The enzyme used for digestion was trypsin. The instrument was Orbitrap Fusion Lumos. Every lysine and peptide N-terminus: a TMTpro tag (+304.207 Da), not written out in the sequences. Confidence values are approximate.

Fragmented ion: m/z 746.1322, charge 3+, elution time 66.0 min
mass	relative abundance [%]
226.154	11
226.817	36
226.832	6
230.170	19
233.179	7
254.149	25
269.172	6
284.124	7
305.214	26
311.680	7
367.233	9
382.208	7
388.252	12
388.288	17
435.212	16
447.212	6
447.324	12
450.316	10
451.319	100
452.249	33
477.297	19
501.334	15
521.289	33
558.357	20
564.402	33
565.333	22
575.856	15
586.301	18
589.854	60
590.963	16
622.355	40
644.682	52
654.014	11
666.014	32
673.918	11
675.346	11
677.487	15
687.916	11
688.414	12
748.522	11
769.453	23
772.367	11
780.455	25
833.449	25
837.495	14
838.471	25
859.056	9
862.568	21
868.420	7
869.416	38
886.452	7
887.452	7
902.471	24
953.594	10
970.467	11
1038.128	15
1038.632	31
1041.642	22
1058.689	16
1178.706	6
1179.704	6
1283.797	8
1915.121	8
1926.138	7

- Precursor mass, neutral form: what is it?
  A neutral mass of 2235.375 Da follows from (m/z − 1.00728) × 3.

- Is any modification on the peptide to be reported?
  None.

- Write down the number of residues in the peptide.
  The peptide has 12 residues.

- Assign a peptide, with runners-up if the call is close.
  1) TDKPQPVNALLK, 99%

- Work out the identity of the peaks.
  305.214 (cleaved tag); 382.208 (internal PVNA); 451.319 (y(1)); 477.297 (b(3)^2); 521.289 (b(2)); 564.402 (y(2)); 589.854 (b(5)^2); 677.487 (y(3)); 687.916 (b(7)^2); 688.414 (b(7)^2 M+1); 748.522 (y(4)); 780.455 (b(9)^2); 862.568 (y(5)); 953.594 (b(3)); 1058.689 (y(7)); 1178.706 (b(5)); 1179.704 (b(5) M+1); 1283.797 (y(9))

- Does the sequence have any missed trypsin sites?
  None.